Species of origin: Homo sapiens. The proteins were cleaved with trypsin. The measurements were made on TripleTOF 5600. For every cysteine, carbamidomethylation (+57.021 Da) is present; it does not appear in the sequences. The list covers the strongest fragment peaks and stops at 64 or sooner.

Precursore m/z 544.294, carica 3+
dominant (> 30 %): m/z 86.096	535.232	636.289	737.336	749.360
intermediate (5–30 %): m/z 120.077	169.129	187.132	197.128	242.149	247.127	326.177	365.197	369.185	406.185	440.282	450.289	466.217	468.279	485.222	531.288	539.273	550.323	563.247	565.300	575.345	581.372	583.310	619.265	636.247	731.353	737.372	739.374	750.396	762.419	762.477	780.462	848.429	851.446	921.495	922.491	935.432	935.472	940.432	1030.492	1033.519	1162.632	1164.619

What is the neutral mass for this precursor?
M = (m/z − 1.00728) × 3 = 1629.860 Da.

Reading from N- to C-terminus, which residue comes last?
Arginine, R.

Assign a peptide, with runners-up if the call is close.
ESVAPVLSVLTECAR - confident, 99%

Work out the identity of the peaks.
* 86.096 = immonium L/I
* 406.185 = y3+
* 535.232 = y4+
* 565.300 = b6-H2O+
* 583.310 = b6+
* 636.289 = y5+
* 731.353 = y6-H2O+
* 749.360 = y6+
* 848.429 = y7+
* 935.472 = y8+

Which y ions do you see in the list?
y3, y4, y5, y6, y7 and y8.

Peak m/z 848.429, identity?
m/z 848.429 = y7+; the last 7 residues (VLTECAR), charge 1+.

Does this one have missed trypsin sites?
None.

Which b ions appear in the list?
b6.